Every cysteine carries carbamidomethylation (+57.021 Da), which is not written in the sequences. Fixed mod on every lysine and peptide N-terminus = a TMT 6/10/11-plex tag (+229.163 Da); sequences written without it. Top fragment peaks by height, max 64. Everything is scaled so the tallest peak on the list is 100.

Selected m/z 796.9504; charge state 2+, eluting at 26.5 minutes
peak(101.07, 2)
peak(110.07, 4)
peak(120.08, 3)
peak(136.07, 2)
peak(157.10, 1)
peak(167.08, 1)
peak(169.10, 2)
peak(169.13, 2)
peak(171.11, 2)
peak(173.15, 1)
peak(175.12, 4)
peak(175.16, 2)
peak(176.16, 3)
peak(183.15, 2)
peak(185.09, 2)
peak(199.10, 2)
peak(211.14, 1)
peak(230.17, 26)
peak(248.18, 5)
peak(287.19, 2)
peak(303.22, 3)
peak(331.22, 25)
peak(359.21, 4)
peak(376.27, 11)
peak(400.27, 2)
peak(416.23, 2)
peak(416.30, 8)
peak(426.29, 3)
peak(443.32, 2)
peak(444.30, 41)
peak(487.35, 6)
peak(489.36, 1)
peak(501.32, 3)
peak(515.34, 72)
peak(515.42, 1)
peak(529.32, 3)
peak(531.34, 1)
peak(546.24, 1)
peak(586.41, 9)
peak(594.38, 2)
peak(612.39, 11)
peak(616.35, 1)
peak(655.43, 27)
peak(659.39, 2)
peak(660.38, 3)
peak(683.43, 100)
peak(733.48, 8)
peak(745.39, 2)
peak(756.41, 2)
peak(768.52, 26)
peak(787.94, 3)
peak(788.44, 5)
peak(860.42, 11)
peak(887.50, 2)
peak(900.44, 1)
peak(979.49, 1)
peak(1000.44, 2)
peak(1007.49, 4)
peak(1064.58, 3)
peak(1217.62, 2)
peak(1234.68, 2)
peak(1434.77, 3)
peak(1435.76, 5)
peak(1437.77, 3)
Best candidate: EGISEDFPIK - 0.99
Modified residues: only the fixed ones
Molecular formula: C67[13C]8H119N13[15N]2O22
Theoretical neutral mass: 1591.8863 Da
Explained intensity: 26%
Bond coverage: 9 of 9
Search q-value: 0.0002
Source protein: E3 ubiquitin-protein ligase MYCBP2 (MYCBP2, A0A8V0X3S6)
Location: 3428-3437
Protein's organism: Gallus gallus
Neutral mass: 1591.886 Da
Order not shown by the fragments: none
Matched peaks:
peak(101.07, 2) <unknown>
peak(110.07, 4) <unknown>
peak(120.08, 3) <imm(F)>
peak(136.07, 2) <unknown>
peak(157.10, 1) <unknown>
peak(167.08, 1) <unknown>
peak(169.10, 2) <unknown>
peak(169.13, 2) <unknown>
peak(171.11, 2) <unknown>
peak(173.15, 1) <unknown>
peak(175.12, 4) <unknown>
peak(175.16, 2) <unknown>
peak(176.16, 3) <unknown>
peak(183.15, 2) <unknown>
peak(185.09, 2) <unknown>
peak(199.10, 2) <unknown>
peak(211.14, 1) <unknown>
peak(230.17, 26) <tag ion>
peak(248.18, 5) <unknown>
peak(287.19, 2) <unknown>
peak(303.22, 3) <unknown>
peak(331.22, 25) <a1+>
peak(359.21, 4) <b1+>
peak(376.27, 11) <y1+>
peak(400.27, 2) <unknown>
peak(416.23, 2) <b2+>
peak(416.30, 8) <unknown>
peak(426.29, 3) <unknown>
peak(443.32, 2) <unknown>
peak(444.30, 41) <unknown>
peak(487.35, 6) <unknown>
peak(489.36, 1) <y2+>
peak(501.32, 3) <a3+>
peak(515.34, 72) <unknown>
peak(515.42, 1) <unknown>
peak(529.32, 3) <b3+>
peak(531.34, 1) <unknown>
peak(546.24, 1) <unknown>
peak(586.41, 9) <y3+>
peak(594.38, 2) <unknown>
peak(612.39, 11) <unknown>
peak(616.35, 1) <b4+>
peak(655.43, 27) <unknown>
peak(659.39, 2) <unknown>
peak(660.38, 3) <unknown>
peak(683.43, 100) <unknown>
peak(733.48, 8) <y4+>
peak(745.39, 2) <b5+>
peak(756.41, 2) <unknown>
peak(768.52, 26) <unknown>
peak(787.94, 3) <parent-H2O++>
peak(788.44, 5) <parent-NH3++>
peak(860.42, 11) <b6+>
peak(887.50, 2) <unknown>
peak(900.44, 1) <unknown>
peak(979.49, 1) <a7+>
peak(1000.44, 2) <unknown>
peak(1007.49, 4) <b7+>
peak(1064.58, 3) <y7+>
peak(1217.62, 2) <b9+>
peak(1234.68, 2) <y9+>
peak(1434.77, 3) <unknown>
peak(1435.76, 5) <unknown>
peak(1437.77, 3) <unknown>

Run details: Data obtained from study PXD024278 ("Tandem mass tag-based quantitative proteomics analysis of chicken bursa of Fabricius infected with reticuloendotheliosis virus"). The material is from Gallus gallus. Conditions of this sample: strain: specific-pathogen-free chicken; material: bursa of Fabricius; fraction: 5. Digested with trypsin. Instrument and fragmentation method: Q Exactive Plus, HCD.